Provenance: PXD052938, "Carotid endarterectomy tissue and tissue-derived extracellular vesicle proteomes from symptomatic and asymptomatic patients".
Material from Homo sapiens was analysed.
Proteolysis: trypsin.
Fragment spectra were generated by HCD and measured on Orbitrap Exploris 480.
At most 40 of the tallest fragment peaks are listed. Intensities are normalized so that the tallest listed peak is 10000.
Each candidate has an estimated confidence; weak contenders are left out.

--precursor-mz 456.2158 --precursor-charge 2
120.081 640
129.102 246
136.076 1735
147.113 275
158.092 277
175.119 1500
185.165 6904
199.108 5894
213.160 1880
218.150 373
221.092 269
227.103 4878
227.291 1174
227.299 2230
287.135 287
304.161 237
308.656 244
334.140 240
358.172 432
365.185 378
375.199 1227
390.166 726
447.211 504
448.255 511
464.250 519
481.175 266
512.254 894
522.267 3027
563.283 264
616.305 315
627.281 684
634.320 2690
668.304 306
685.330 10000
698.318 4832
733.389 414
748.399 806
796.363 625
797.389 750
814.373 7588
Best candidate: PEYFAER
Confidence: very strong
Close rivals: none
Error: -1.6 ppm
Cleavages seen: 6 of 6
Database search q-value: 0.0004
Interpreted peaks: 685.33 [y5] | 814.37 [y6] | 199.11 [a2] | 227.10 [b2] | 522.27 [y4] | 136.08 [imm. Y] | 175.12 [y1] | 375.20 [y3] | 390.17 [b3] | 120.08 [imm. F] | 796.36 [y6-H2O] | 447.21 [precursor-H2O²⁺] | 358.17 [y3-NH3] | 668.30 [y5-NH3] | 287.14 [y2-NH3] | 158.09 [y1-NH3] | 304.16 [y2]